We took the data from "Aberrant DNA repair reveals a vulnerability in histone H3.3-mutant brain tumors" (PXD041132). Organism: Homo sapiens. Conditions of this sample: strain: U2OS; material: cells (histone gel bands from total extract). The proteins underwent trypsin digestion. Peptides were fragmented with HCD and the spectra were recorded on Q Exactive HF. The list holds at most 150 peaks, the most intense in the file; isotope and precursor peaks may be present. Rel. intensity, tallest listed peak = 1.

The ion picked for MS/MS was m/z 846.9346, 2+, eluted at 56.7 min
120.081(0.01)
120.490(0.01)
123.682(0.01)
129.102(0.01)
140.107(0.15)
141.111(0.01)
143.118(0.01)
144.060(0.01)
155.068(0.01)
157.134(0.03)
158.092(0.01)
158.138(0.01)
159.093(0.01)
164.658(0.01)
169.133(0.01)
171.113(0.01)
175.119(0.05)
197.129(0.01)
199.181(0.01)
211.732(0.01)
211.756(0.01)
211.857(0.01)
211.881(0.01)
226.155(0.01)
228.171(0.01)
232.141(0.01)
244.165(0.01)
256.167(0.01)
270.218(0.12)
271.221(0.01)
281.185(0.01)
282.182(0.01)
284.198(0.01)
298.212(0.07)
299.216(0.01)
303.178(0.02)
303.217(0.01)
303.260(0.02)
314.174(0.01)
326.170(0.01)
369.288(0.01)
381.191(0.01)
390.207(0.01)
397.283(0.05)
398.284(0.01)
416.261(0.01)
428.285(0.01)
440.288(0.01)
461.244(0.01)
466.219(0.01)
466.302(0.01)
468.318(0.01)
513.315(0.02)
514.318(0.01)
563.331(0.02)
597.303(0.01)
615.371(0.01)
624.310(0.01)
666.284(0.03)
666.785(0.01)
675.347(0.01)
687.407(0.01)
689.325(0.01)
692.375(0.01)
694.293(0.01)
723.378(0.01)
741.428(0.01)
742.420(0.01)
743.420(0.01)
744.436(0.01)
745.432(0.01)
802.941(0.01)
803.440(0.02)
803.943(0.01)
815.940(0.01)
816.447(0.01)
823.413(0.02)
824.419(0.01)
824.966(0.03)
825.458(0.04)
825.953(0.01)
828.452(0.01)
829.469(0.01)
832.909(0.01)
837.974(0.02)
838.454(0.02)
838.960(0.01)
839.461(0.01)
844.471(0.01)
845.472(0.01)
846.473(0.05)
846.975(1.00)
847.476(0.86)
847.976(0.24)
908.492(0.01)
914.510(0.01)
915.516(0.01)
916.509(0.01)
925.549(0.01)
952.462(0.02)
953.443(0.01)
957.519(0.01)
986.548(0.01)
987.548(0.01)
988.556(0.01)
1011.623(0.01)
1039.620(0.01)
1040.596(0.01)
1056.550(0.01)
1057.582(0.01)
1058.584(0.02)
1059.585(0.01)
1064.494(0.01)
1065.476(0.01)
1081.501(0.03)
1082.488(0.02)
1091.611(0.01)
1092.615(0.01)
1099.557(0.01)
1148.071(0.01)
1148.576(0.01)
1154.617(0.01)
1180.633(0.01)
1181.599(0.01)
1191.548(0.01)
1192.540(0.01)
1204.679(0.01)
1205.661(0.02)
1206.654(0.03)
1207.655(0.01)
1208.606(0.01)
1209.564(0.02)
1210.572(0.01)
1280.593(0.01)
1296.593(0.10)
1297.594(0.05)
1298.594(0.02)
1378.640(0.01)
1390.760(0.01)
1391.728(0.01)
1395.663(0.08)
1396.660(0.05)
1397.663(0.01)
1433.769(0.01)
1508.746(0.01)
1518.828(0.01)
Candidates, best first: {"K(+56.03)LVSQEEMEFIQR": "90%"}
Chemical formula: C74H121N19O24S | Matched intensity: 21% | Bonds covered: 12 of 12 | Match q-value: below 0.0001 | Source protein: Alpha-ketoglutarate dehydrogenase component 4 (KGD4, P82909) | Observed mass: 1691.855 Da | Residues the ladder does not order: none
Ions assigned: {"270.218": "a2", "1296.593": "y10", "1395.663": "y11", "298.212": "b2", "1297.594": "y10 M+1", "1396.660": "y11 M+1", "397.283": "b3", "175.119": "y1", "1081.501": "y8", "157.134": "a1", "1209.564": "y9", "952.462": "y7", "823.413": "y6", "303.178": "y2", "1298.594": "y10 M+2", "563.331": "y4", "299.216": "b2 M+1", "271.221": "a2 M+1", "1210.572": "y9 M+1", "1397.663": "y11 M+2", "281.185": "b2-NH3", "398.284": "b3 M+1", "466.302": "b4-H2O", "692.375": "y5", "416.261": "y3", "1508.746": "y12", "824.419": "y6 M+1", "1192.540": "y9-NH3", "1191.548": "y9-H2O", "1378.640": "y11-NH3", "369.288": "a3", "158.138": "a1 M+1", "675.347": "y5-NH3", "689.325": "y11-H2O++", "120.081": "imm(F)", "158.092": "y1-NH3"}